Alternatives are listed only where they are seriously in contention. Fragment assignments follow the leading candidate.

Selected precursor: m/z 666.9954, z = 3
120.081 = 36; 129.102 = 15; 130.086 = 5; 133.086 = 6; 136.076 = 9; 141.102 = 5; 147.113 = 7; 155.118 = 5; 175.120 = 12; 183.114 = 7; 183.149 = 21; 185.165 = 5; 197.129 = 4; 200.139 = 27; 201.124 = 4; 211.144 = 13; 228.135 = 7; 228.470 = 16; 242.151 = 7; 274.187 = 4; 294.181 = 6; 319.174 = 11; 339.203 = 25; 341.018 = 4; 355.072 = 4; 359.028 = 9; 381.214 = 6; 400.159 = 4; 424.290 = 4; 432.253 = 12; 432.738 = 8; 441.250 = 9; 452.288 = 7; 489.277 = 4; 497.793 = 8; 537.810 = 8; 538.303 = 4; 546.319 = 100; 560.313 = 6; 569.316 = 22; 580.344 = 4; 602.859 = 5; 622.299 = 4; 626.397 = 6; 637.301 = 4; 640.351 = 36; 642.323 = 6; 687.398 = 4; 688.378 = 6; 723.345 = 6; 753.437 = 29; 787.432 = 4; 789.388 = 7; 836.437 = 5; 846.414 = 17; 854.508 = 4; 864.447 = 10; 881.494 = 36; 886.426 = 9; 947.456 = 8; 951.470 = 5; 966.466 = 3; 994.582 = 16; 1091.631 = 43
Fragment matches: y1 at 147.113 | y2 at 294.181 | y3 at 381.214 | y5 at 642.323 | y6 at 789.388 | y7 at 846.414 | y8 at 947.456 | y15^2 at 886.426 | b2 at 228.135 | b7 at 864.447 | b8 at 951.470 | y1-18 at 129.102 | y1-17 at 130.086 | a2 at 200.139 | a7 at 836.437 | Imm-F at 120.081
Plausible peptides: {"NLFRFGESTTGFNFSFK": "99%"}
Modified residues: none
Chemical formula: C94H131N23O26
Error: +0.4 ppm
Explained intensity: 23%
Bond coverage: 10 of 16
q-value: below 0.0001
Protein match: E3 SUMO-protein ligase RanBP2 (RANBP2, P49792)
Residues: 2256-2272
Measured neutral mass: 1997.964 Da

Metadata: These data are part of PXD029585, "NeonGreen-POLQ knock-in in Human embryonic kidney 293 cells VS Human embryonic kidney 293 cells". The sample was sourced from Homo sapiens. Recorded for this sample: strain: HEK-293T; material: nuclear extract; extract: mNeonGreen-Trap immunoprecipitation. The digest was prepared with trypsin. The spectra come from Orbitrap Exploris 480, and fragmentation was by HCD.